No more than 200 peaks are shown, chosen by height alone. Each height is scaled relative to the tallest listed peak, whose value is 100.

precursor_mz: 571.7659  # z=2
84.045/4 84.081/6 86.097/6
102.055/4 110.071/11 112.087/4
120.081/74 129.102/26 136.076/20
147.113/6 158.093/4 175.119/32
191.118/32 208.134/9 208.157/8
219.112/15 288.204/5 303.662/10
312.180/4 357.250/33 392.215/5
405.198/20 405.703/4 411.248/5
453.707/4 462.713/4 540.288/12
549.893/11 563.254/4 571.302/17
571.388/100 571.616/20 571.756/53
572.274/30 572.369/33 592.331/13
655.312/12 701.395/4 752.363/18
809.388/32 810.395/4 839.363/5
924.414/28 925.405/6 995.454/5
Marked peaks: y1 +R = 175.12, y2 +H = 312.18, y3 +V = 411.25, y4 +E = 540.29, y5 +D = 655.31, y6 +P = 752.36, y7 +G = 809.39, y7++ = 405.20, y8 +D = 924.41, y8++ = 462.71, y9 +A = 995.45, b2 +FA = 219.11, y1-NH3 = 158.09, y8-H2O++ = 453.71, a2 = 191.12, parent-NH3++ = 563.25, immonium E-H2O = 84.05, immonium E = 102.06, immonium H = 110.07, immonium R-NH3 = 112.09, immonium F = 120.08, y7++ M+1 = 405.70, y7 M+1 = 810.40
Possible sequences:
- FADGPDEVHR: confident, 99%
PTMs: none
Theoretical neutral mass: 1141.5152 Da
Precursor mass error: +1.8 ppm
Matched intensity: 44%
Cleavages seen: 9 of 9

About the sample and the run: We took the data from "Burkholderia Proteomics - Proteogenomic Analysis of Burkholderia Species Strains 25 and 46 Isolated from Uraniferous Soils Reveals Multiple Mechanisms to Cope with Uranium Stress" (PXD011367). The sample was taken from Burkholderia sp. H5.7(2011). Sample details: strain: SRS-46; genome: SAMN08567954; material: cells; treatment: uranyl nitrate; dose: 1000 µM uranium; time: 1 day; medium: 4 M medium with 0.04% yeast extract. The protease here was trypsin. Tandem mass spectra were obtained on Q Exactive.